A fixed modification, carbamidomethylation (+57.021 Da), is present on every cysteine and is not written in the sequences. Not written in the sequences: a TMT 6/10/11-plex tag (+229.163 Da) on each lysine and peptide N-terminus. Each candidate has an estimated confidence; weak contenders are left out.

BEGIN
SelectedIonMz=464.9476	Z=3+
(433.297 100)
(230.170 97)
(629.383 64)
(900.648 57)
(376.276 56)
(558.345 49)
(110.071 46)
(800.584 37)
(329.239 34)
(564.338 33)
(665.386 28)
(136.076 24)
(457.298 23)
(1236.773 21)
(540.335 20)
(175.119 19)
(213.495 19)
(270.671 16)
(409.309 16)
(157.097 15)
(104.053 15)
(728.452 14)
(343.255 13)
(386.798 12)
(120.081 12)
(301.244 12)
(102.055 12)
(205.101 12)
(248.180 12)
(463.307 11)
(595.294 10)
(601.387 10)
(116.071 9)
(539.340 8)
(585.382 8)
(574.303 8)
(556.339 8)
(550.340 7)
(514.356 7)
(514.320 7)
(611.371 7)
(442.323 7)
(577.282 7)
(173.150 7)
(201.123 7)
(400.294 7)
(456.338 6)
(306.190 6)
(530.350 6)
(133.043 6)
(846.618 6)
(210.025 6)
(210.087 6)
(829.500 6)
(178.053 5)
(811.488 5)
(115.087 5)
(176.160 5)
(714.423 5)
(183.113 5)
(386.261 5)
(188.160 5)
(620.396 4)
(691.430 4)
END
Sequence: VQTAVTMGK (confident)
Molecular formula: C55[13C]8H111N13[15N]2O17S; Mass error: -0.2 ppm; Explained intensity: 53%; Cleavages seen: 8 of 8; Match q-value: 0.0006; Protein: Charged multivesicular body protein 1b (CHMP1B, Q7LBR1); Stretches of unproven order: none
Fragment assignments: 433.297 (y2); 230.170 (intact tag); 629.383 (b4); 376.276 (y1); 558.345 (b3); 329.239 (b1); 564.338 (y3); 665.386 (y4); 457.298 (b2); 540.335 (b3-H2O); 104.053 (immonium M); 728.452 (b5); 301.244 (a1); 601.387 (a4); 611.371 (b4-H2O); 201.123 (int VT); 530.350 (a3); 829.500 (b6); 811.488 (b6-H2O); 183.113 (int VT-H2O)

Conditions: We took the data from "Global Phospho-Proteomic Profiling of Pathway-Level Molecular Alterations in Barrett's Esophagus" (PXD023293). Source organism: Homo sapiens. Sample conditions: material: esophageal biopsy; multiplexed: Barrett's esophagus, paired adjacent normal and non-Barrett's control biopsies. Enzyme used for proteolysis: trypsin. The mass spectrometer was Q Exactive HF-X. Charge deconvolution was applied to those fragments whose charge was readable.